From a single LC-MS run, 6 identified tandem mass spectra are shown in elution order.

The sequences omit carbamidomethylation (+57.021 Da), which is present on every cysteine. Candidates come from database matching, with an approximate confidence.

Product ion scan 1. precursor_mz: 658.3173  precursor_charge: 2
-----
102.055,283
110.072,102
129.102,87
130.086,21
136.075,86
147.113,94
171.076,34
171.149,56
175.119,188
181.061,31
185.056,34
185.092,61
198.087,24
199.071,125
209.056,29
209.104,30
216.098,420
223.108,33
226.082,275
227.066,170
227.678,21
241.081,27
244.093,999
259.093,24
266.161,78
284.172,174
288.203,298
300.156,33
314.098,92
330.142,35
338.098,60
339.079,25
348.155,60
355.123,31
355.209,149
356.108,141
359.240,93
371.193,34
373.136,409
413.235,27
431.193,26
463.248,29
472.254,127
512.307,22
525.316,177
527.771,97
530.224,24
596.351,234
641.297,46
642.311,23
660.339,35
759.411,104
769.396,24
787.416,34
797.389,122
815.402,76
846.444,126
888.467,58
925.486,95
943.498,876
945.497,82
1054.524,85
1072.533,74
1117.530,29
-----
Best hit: NEEPSYAGLAHK
Match probability: 99%
Precursor error: -0.3 ppm
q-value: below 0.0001
Source protein: DNA gyrase subunit A (gyrA, Q1DE91)
Protein positions: 464-475
What each peak is:
-----
102.055,283 imm E
110.072,102 imm H
129.102,87 y1-H2O
130.086,21 y1-NH3
136.075,86 imm Y
147.113,94 y1
171.076,34 none
171.149,56 none
175.119,188 none
181.061,31 none
185.056,34 none
185.092,61 internal-PS
198.087,24 none
199.071,125 none
209.056,29 none
209.104,30 internal-AH
216.098,420 a2
223.108,33 none
226.082,275 b2-H2O
227.066,170 b2-NH3
227.678,21 none
241.081,27 internal-EE-H2O
244.093,999 b2
259.093,24 internal-EE
266.161,78 y2-H2O
284.172,174 y2
288.203,298 none
300.156,33 none
314.098,92 none
330.142,35 internal-PSY-H2O
338.098,60 none
339.079,25 none
348.155,60 internal-PSY
355.123,31 b3-H2O
355.209,149 y3
356.108,141 b3-NH3
359.240,93 none
371.193,34 none
373.136,409 b3
413.235,27 none
431.193,26 none
463.248,29 y9-H2O++
472.254,127 y9++
512.307,22 none
525.316,177 y5
527.771,97 y10-H2O++
530.224,24 none
596.351,234 y6
641.297,46 none
642.311,23 none
660.339,35 none
759.411,104 y7
769.396,24 none
787.416,34 none
797.389,122 none
815.402,76 none
846.444,126 y8
888.467,58 none
925.486,95 y9-H2O
943.498,876 y9
945.497,82 none
1054.524,85 y10-H2O
1072.533,74 y10
1117.530,29 none
-----

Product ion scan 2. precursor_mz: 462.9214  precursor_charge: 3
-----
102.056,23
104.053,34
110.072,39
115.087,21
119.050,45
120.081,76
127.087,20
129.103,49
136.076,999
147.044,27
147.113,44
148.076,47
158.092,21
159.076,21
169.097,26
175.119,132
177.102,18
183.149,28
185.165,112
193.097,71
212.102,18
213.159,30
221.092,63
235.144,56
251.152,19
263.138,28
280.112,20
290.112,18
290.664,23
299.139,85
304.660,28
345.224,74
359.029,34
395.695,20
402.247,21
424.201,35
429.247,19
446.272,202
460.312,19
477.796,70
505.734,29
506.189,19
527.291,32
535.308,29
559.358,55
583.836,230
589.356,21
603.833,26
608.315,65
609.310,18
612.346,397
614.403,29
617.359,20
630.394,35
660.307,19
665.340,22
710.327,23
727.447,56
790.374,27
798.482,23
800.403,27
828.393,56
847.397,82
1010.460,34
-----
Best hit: YGPDRAPAITGIR
Match probability: 99%
Precursor error: +0.6 ppm
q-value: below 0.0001
Source protein: Small ribosomal subunit protein uS8 (rpsH, Q1D761)
Protein positions: 72-84
What each peak is:
-----
102.056,23 none
104.053,34 none
110.072,39 none
115.087,21 none
119.050,45 none
120.081,76 none
127.087,20 none
129.103,49 none
136.076,999 imm Y
147.044,27 none
147.113,44 none
148.076,47 none
158.092,21 y1-NH3
159.076,21 internal-TG
169.097,26 internal-AP
175.119,132 y1
177.102,18 none
183.149,28 none
185.165,112 none
193.097,71 a2
212.102,18 none
213.159,30 none
221.092,63 b2
235.144,56 none
251.152,19 none
263.138,28 none
280.112,20 none
290.112,18 none
290.664,23 none
299.139,85 none
304.660,28 none
345.224,74 y3
359.029,34 none
395.695,20 none
402.247,21 none
424.201,35 none
429.247,19 y4-NH3
446.272,202 y4
460.312,19 none
477.796,70 y9++
505.734,29 none
506.189,19 none
527.291,32 none
535.308,29 y10++
559.358,55 y5
583.836,230 y11++
589.356,21 none
603.833,26 y12-NH3++
608.315,65 internal-PDRAPA
609.310,18 none
612.346,397 y12++
614.403,29 none
617.359,20 none
630.394,35 y6
660.307,19 b6
665.340,22 none
710.327,23 none
727.447,56 y7
790.374,27 none
798.482,23 y8
800.403,27 a8
828.393,56 b8
847.397,82 none
1010.460,34 none
-----

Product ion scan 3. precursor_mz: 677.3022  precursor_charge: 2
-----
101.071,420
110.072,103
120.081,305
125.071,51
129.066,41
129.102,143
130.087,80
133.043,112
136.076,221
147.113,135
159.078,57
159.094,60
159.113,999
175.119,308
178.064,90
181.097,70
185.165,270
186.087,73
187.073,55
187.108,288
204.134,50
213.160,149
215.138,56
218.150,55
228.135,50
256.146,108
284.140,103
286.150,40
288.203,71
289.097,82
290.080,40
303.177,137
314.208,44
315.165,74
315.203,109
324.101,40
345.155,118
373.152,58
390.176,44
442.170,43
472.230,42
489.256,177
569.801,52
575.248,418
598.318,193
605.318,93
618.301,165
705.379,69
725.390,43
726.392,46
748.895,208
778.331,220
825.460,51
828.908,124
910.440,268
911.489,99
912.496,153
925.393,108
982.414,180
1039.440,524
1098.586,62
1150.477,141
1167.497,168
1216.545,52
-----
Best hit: SVQGGFCEWQR
Match probability: 99%
Precursor error: -2.5 ppm
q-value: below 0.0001
Source protein: diphosphomevalonate decarboxylase (mvaD, Q1D2F0)
Protein positions: 146-156
What each peak is:
-----
101.071,420 imm Q
110.072,103 none
120.081,305 imm F
125.071,51 none
129.066,41 none
129.102,143 none
130.087,80 none
133.043,112 imm C(cam)
136.076,221 none
147.113,135 none
159.078,57 none
159.094,60 imm W
159.113,999 a2
175.119,308 y1
178.064,90 none
181.097,70 none
185.165,270 none
186.087,73 internal-QG
187.073,55 none
187.108,288 b2
204.134,50 none
213.160,149 none
215.138,56 none
218.150,55 none
228.135,50 internal-VQ
256.146,108 none
284.140,103 none
286.150,40 y2-NH3
288.203,71 none
289.097,82 none
290.080,40 internal-CE
303.177,137 y2
314.208,44 none
315.165,74 b3
315.203,109 none
324.101,40 none
345.155,118 none
373.152,58 none
390.176,44 internal-QGGF
442.170,43 none
472.230,42 y3-NH3
489.256,177 y3
569.801,52 none
575.248,418 y9-H2O++
598.318,193 none
605.318,93 none
618.301,165 y4
705.379,69 none
725.390,43 none
726.392,46 none
748.895,208 none
778.331,220 y5
825.460,51 none
828.908,124 none
910.440,268 none
911.489,99 none
912.496,153 none
925.393,108 y6
982.414,180 y7
1039.440,524 y8
1098.586,62 none
1150.477,141 y9-NH3
1167.497,168 y9
1216.545,52 none
-----

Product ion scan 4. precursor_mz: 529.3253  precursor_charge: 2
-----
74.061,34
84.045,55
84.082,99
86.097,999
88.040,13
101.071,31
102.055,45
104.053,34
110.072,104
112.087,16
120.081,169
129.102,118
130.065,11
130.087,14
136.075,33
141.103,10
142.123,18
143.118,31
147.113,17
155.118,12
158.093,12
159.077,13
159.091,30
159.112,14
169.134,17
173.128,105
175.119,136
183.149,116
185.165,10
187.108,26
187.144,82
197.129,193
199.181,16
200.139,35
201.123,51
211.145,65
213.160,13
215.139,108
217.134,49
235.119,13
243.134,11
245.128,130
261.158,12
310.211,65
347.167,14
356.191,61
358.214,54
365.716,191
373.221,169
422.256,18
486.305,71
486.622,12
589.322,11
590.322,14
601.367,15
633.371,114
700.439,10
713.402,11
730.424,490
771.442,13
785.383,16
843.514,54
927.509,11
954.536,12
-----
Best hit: LTLPFIPTR
Match probability: 99%
Precursor error: +2.7 ppm
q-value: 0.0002
Source protein: Phospho-N-acetylmuramoyl-pentapeptide-transferase (mraY, Q1D0S7)
Protein positions: 172-180
What each peak is:
-----
74.061,34 imm T
84.045,55 none
84.082,99 none
86.097,999 imm L/I
88.040,13 none
101.071,31 none
102.055,45 none
104.053,34 none
110.072,104 none
112.087,16 imm R-NH3
120.081,169 imm F
129.102,118 none
130.065,11 none
130.087,14 none
136.075,33 none
141.103,10 none
142.123,18 none
143.118,31 none
147.113,17 none
155.118,12 none
158.093,12 y1-NH3
159.077,13 none
159.091,30 none
159.112,14 none
169.134,17 none
173.128,105 none
175.119,136 y1
183.149,116 internal-LP-CO
185.165,10 none
187.108,26 none
187.144,82 a2
197.129,193 b2-H2O
199.181,16 none
200.139,35 none
201.123,51 none
211.145,65 internal-LP
213.160,13 none
215.139,108 b2
217.134,49 internal-PF-CO
235.119,13 none
243.134,11 none
245.128,130 internal-PF
261.158,12 internal-FI
310.211,65 b3-H2O
347.167,14 none
356.191,61 y3-NH3
358.214,54 internal-LPF
365.716,191 y6++
373.221,169 y3
422.256,18 y7++
486.305,71 y4
486.622,12 none
589.322,11 none
590.322,14 none
601.367,15 none
633.371,114 y5
700.439,10 none
713.402,11 y6-NH3
730.424,490 y6
771.442,13 none
785.383,16 none
843.514,54 y7
927.509,11 none
954.536,12 none
-----

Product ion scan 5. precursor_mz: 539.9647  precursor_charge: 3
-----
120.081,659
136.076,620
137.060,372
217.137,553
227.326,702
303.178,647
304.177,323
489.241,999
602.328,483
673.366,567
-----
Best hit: MLAFGLAAAVALADQR
Match probability: 90%
Precursor error: +0.9 ppm
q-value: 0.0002
Source protein: Co-chaperone DjlA N-terminal domain-containing protein (MXAN_5979, Q1CZQ9)
Protein positions: 92-107
What each peak is:
-----
120.081,659 imm F
136.076,620 none
137.060,372 none
217.137,553 a2
227.326,702 none
303.178,647 y2
304.177,323 none
489.241,999 y4
602.328,483 y5
673.366,567 y6
-----

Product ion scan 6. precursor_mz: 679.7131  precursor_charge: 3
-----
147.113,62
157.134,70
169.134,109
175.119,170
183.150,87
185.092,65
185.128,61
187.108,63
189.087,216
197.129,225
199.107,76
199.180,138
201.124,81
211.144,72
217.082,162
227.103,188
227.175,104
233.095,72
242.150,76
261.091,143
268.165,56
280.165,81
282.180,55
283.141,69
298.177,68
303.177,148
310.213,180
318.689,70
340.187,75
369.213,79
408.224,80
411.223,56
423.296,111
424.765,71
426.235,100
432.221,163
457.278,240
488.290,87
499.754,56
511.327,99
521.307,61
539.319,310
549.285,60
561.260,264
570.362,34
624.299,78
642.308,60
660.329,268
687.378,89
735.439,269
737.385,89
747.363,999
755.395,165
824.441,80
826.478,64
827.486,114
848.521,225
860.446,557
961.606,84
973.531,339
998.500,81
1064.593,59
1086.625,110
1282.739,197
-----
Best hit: SEPSLAGIPVILISVEEQR
Match probability: 99%
Precursor error: +1.0 ppm
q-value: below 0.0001
Source protein: histidine kinase (MXAN_0733, Q1DEC4)
Protein positions: 674-692
What each peak is:
-----
147.113,62 none
157.134,70 none
169.134,109 internal-PV-CO
175.119,170 y1
183.150,87 internal-IP-CO
185.092,65 internal-PS
185.128,61 none
187.108,63 internal-SV
189.087,216 a2
197.129,225 internal-PV
199.107,76 internal-EP-CO
199.180,138 internal-IL-CO
201.124,81 internal-SL
211.144,72 internal-IP
217.082,162 b2
227.103,188 internal-EP
227.175,104 internal-IL
233.095,72 none
242.150,76 internal-LAG
261.091,143 none
268.165,56 internal-GIP
280.165,81 internal-PSL-H2O
282.180,55 none
283.141,69 none
298.177,68 internal-PSL
303.177,148 y2
310.213,180 internal-IPV
318.689,70 none
340.187,75 none
369.213,79 internal-PSLA
408.224,80 none
411.223,56 none
423.296,111 internal-IPVI
424.765,71 none
426.235,100 internal-PSLAG
432.221,163 y3
457.278,240 none
488.290,87 none
499.754,56 none
511.327,99 none
521.307,61 none
539.319,310 internal-PSLAGI
549.285,60 none
561.260,264 y4
570.362,34 none
624.299,78 b7-H2O
642.308,60 b7
660.329,268 y5
687.378,89 none
735.439,269 none
737.385,89 b8-H2O
747.363,999 y6
755.395,165 b8
824.441,80 none
826.478,64 none
827.486,114 none
848.521,225 none
860.446,557 y7
961.606,84 none
973.531,339 y8
998.500,81 none
1064.593,59 b11
1086.625,110 y9
1282.739,197 y11
-----
Likely interfering peptide: LAPLAEVVGPLFGAQIPAAAK/3 at m/z 678.40, with 147.113 y1; 185.128 b2; 282.180 b3; 457.278 y5; 570.362 y6; 826.478 y9

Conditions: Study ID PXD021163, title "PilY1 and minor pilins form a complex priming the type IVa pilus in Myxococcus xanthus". Sample: Myxococcus xanthus DK 1622. Protein cleavage by trypsin. Data acquired on Q Exactive.